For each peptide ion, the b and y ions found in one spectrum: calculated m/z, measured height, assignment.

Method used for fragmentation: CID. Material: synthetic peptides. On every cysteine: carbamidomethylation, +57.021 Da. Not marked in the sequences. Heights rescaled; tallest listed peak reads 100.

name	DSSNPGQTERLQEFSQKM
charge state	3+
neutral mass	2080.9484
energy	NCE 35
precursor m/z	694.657
mass;I;Annotation
278.153;1;y2
404.141;4;b4
493.244;3;y4
583.803;1;y9++
593.278;2;b11++
640.312;4;y5
648.324;7;y10++
657.308;4;b12++
686.274;7;b7
721.829;3;b13++
762.877;3;y12++
769.355;4;y6
787.322;1;b8
791.388;6;y13++
795.363;3;b14++
839.914;100;y14++
897.413;17;y7
902.908;3;b16++
940.452;21;y16++
966.956;10;b17++
//

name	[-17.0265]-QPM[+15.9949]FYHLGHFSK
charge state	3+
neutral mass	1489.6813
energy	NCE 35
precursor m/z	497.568
mass;I;Annotation
147.113;2;y1
191.110;19;y3++
209.092;6;b2
234.145;4;y2
259.640;2;y4++
288.150;3;y5++
344.692;7;y6++
356.127;62;b3
381.213;9;y3
402.163;2;b6++
413.222;46;y7++
458.705;2;b7++
487.215;3;b8++
503.196;4;b4
518.272;3;y4
555.745;7;b9++
568.288;100;y9++
575.294;17;y5
629.279;5;b10++
641.805;42;y10++
666.259;3;b5
672.795;6;b11++
688.378;26;y6
690.332;1;y11++
803.318;3;b6
825.437;2;y7
916.402;1;b7
//

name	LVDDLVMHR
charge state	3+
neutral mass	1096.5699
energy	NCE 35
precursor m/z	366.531
mass;I;Annotation
213.160;7;b2
312.178;1;y2
328.187;4;b3
385.703;3;y6++
443.214;100;b4
462.236;5;b8++
492.750;14;y8++
542.287;2;y4
556.298;2;b5
//

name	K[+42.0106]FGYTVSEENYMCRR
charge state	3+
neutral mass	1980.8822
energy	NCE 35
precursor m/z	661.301
mass;I;Annotation
318.181;5;b2
375.203;3;b3
514.724;1;y7++
538.266;1;b4
622.291;2;y4
672.295;3;y10++
722.819;15;y11++
804.351;8;y12++
832.861;100;y13++
906.396;18;y14++
//

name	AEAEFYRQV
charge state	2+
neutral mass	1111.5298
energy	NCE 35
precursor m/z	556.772
mass;I;Annotation
201.087;40;b2
246.145;8;y2
272.124;21;b3
283.158;2;y4++
356.692;4;y5++
401.167;31;b4
402.246;55;y3
434.203;4;b7++
456.732;29;y7++
498.233;100;b8++
521.254;8;y8++
548.235;41;b5
565.309;74;y4
711.298;25;b6
712.378;93;y5
841.420;30;y6
867.400;31;b7
912.457;69;y7
995.458;11;b8
//

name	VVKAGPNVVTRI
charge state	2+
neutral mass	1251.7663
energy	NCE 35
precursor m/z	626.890
mass;I;Annotation
327.239;6;b3
389.251;3;y3
398.276;14;b4
455.298;5;b5
488.319;6;y4
527.822;100;y10++
552.350;3;b6
561.343;13;b11++
577.356;13;y11++
587.388;2;y5
666.393;1;b7
765.462;2;b8
798.483;15;y7
855.505;47;y8
864.530;2;b9
926.542;44;y9
1054.637;7;y10
//

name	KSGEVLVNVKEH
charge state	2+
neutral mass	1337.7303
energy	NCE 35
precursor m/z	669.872
mass;I;Annotation
413.214;100;y3
414.235;4;b8++
501.267;2;b5
512.283;2;y4
562.309;81;y10++
592.338;4;b11++
605.825;17;y11++
614.351;4;b6
626.326;13;y5
713.419;6;b7
725.394;6;y6
838.478;6;y7
926.531;6;b9
937.547;2;y8
1054.625;4;b10
1183.668;6;b11
1210.643;4;y11
//

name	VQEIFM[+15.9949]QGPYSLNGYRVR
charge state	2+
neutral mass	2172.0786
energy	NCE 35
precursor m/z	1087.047
mass;I;Annotation
705.368;7;y12++
877.500;53;y7
908.962;27;y15++
973.483;7;y16++
1037.512;13;y17++
1046.498;100;b9
//